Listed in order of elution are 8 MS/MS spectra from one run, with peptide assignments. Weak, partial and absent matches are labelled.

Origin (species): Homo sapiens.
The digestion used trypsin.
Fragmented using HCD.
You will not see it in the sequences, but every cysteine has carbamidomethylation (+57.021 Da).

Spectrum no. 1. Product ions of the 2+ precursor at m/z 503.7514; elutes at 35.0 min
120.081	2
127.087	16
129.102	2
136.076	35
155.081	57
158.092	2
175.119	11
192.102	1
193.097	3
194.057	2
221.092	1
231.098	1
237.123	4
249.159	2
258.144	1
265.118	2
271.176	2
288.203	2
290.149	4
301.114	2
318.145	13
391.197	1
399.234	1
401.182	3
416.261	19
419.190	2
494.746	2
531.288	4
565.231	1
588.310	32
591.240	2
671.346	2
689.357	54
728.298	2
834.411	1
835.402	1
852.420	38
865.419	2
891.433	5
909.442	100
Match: PGYTGDQIR [high, 99%]
Chemical formula: C43H67N13O15
What each peak is: {"y1 +R": 175.119, "y2 +I": 288.203, "y3 +Q": 416.261, "y4 +D": 531.288, "y5 +G": 588.310, "y6 +T": 689.357, "y7 +Y": 852.420, "y8 +G": 909.442, "b2 +PG": 155.081, "b3 +Y": 318.145, "b4 +T": 419.190, "b6 +GD": 591.240, "y1-NH3": 158.092, "y2-NH3": 271.176, "y3-NH3": 399.234, "y6-H2O": 671.346, "y7-H2O": 834.411, "y8-H2O": 891.433, "b4-H2O": 401.182, "a2": 127.087, "a3": 290.149, "a4": 391.197, "precursor-H2O 2+": 494.746, "internal GY-CO": 193.097, "internal GY": 221.092, "internal YT-CO": 237.123, "internal YT": 265.118, "internal GDQ": 301.114, "immonium Y": 136.076}

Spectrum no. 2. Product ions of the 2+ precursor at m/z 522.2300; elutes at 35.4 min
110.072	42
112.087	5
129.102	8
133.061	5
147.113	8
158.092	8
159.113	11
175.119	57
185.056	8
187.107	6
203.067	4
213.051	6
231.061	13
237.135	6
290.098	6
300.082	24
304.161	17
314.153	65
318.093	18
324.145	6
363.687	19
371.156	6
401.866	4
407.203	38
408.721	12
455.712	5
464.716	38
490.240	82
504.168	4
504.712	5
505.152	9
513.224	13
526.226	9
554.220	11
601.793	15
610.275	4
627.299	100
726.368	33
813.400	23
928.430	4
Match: DN[Deamidated]SVHWER [high, 99%]
Chemical formula: C44H62N14O16
What each peak is: {"y1 +R": 175.119, "y2 +E": 304.161, "y3 +W": 490.240, "y4 +H": 627.299, "y4 2+": 314.153, "y5 +V": 726.368, "y5 2+": 363.687, "y6 +S": 813.400, "y6 2+": 407.203, "y7 +N[Deamidated]": 928.430, "y7 2+": 464.716, "b2 +DN[Deamidated]": 231.061, "b3 +S": 318.093, "b5 +VH": 554.220, "y1-NH3": 158.092, "y4-NH3": 610.275, "y7-H2O 2+": 455.712, "b2-H2O": 213.051, "b3-H2O": 300.082, "a2": 203.067, "a3": 290.098, "a5": 526.226, "precursor-H2O 2+": 513.224, "internal SV-CO": 159.113, "internal SV": 187.107, "internal VH": 237.135, "internal HW": 324.145, "immonium H": 110.072, "immonium R-NH3": 112.087}

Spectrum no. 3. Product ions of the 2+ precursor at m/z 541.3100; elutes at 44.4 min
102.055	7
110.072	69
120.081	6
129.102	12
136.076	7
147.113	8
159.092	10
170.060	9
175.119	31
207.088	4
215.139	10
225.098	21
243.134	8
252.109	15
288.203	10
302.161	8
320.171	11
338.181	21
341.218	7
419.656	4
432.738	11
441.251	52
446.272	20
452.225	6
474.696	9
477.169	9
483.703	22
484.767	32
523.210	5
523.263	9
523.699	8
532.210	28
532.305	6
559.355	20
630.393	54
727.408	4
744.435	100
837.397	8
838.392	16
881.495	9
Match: LSHNAIASLR [high, 99%]
Chemical formula: C46H80N16O14
What each peak is: {"y1 +R": 175.119, "y2 +L": 288.203, "y4 +AS": 446.272, "y5 +I": 559.355, "y6 +A": 630.393, "y7 +N": 744.435, "y8 +H": 881.495, "y8 2+": 441.251, "y9 2+ +S": 484.767, "b3 +LSH": 338.181, "b4 +N": 452.225, "b5 +A": 523.263, "y7-NH3": 727.408, "y8-NH3 2+": 432.738, "b3-H2O": 320.171, "precursor-H2O 2+": 532.305, "internal SH-H2O": 207.088, "internal SH": 225.098, "internal HN": 252.109, "immonium H": 110.072}

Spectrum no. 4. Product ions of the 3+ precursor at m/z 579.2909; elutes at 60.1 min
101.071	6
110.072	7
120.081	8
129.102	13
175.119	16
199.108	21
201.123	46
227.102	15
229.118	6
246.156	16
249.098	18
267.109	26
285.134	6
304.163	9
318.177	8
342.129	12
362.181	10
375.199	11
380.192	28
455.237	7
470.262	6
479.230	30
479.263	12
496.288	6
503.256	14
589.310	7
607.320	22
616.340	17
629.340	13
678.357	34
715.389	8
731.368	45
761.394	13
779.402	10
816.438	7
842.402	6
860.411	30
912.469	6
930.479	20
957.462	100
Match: EHLVQATPEN[Deamidated]LQEAR [high, 99%]
Chemical formula: C73H118N22O27
What each peak is: {"y1 +R": 175.119, "y2 +A": 246.156, "y3 +E": 375.199, "y4 +Q": 503.256, "y5 +L": 616.340, "y6 +N[Deamidated]": 731.368, "y7 +E": 860.411, "y8 +P": 957.462, "b2 +EH": 267.109, "b3 +L": 380.192, "b4 +V": 479.263, "b5 +Q": 607.320, "b5 2+": 304.163, "b6 +A": 678.357, "b7 +T": 779.402, "y7-H2O": 842.402, "b2-H2O": 249.098, "b3-H2O": 362.181, "b5-H2O": 589.310, "b7-H2O": 761.394, "internal TP": 199.108, "internal N[Deamidated]L-CO": 201.123, "internal PE": 227.102, "internal N[Deamidated]L": 229.118, "internal PEN[Deamidated]": 342.129, "immonium Q": 101.071, "immonium H": 110.072}

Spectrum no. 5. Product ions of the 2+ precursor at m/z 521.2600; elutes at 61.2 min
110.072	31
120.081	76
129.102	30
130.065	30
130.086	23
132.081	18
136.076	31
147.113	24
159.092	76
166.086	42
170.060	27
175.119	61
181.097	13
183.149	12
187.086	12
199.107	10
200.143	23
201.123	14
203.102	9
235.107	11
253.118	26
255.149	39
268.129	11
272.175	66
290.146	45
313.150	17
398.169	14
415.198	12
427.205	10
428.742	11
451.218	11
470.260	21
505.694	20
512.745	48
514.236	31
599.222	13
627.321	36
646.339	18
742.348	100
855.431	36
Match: WLDLSHN[Deamidated]R [high, 99%]
Chemical formula: C46H68N14O14
What each peak is: {"y1 +R": 175.119, "y2 +N[Deamidated]": 290.146, "y3 +H": 427.205, "y4 +S": 514.236, "y5 +L": 627.321, "y6 +D": 742.348, "y7 +L": 855.431, "b3 +WLD": 415.198, "a2": 272.175, "precursor-NH3 2+": 512.745, "internal LS": 201.123, "immonium H": 110.072, "immonium W": 159.092}

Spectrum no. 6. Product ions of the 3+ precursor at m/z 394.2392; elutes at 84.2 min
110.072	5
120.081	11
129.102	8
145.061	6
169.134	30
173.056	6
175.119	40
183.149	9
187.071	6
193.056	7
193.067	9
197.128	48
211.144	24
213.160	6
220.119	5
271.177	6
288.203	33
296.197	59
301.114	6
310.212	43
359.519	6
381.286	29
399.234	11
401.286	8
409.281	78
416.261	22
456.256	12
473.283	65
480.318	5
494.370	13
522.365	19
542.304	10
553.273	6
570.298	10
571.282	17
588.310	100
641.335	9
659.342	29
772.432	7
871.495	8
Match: LPVVLAN[Deamidated]GQIR [high, 99%]
Chemical formula: C53H93N15O15
What each peak is: {"y1 +R": 175.119, "y2 +I": 288.203, "y3 +Q": 416.261, "y4 +G": 473.283, "y5 +N[Deamidated]": 588.310, "y6 +A": 659.342, "y7 +L": 772.432, "y8 +V": 871.495, "b2 +LP": 211.144, "b3 +V": 310.212, "b4 +V": 409.281, "b5 +L": 522.365, "y2-NH3": 271.177, "y3-NH3": 399.234, "y4-NH3": 456.256, "y5-NH3": 571.282, "a2": 183.149, "a4": 381.286, "a5": 494.370, "internal N[Deamidated]G-CO": 145.061, "internal PV-CO": 169.134, "internal N[Deamidated]G": 173.056, "internal AN[Deamidated]": 187.071, "internal PV": 197.128, "internal VL": 213.160, "internal PVV": 296.197, "internal N[Deamidated]GQ": 301.114, "internal PVVLA": 480.318}

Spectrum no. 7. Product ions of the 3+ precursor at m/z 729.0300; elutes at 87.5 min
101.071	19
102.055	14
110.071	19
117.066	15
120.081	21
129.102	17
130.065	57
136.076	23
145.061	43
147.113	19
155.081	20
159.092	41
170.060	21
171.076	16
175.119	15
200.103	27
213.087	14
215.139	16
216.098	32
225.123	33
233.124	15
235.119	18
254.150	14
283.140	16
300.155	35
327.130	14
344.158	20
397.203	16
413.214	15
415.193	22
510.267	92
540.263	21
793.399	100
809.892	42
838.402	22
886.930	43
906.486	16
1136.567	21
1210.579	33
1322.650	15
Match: Q[Deamidated]LGLPGPPDVPDHAAYHPFR [fairly high, 90%]
Chemical formula: C101H145N27O28
What each peak is: {"y1 +R": 175.119, "y10": 1210.579, "y14 2+": 809.892, "y15 2+ +G": 838.402, "y16 2+ +P": 886.930, "b3 +Q[Deamidated]LG": 300.155, "b2-H2O": 225.123, "a1": 102.055, "a2": 215.139, "immonium H": 110.071, "immonium F": 120.081, "immonium Y": 136.076}

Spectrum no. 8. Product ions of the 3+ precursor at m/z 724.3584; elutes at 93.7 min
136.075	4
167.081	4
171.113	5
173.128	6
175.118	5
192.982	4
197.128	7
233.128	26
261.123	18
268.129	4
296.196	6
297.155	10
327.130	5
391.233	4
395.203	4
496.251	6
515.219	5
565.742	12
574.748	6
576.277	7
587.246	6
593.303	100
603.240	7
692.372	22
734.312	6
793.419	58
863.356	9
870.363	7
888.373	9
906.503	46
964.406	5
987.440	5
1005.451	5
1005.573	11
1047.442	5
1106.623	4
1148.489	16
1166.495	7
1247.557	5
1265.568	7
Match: PYPNN[Deamidated]FETTTVITVPTGYR [low, 50%]; alternatively PYPN[Deamidated]NFETTTVITVPTGYR [low, 45%]
Too few site-determining ions to place the modification firmly.
What each peak is for the leading candidate: {"y1 +R": 175.118, "y3 +GY": 395.203, "y4 +T": 496.251, "y5 +P": 593.303, "y5 2+": 297.155, "y6 +V": 692.372, "y7 +T": 793.419, "y8 +I": 906.503, "y9 +V": 1005.573, "y10 +T": 1106.623, "b2 +PY": 261.123, "b5 +PNN[Deamidated]": 587.246, "b6 +F": 734.312, "b7 +E": 863.356, "b8 +T": 964.406, "b10 +TT": 1166.495, "b11 +V": 1265.568, "y5-NH3": 576.277, "b9-H2O": 1047.442, "b10-H2O": 1148.489, "b11-H2O": 1247.557, "a2": 233.128, "internal VP": 197.128, "internal PNN[Deamidated]": 327.130, "internal PNN[Deamidated]FE": 603.240, "immonium Y": 136.075}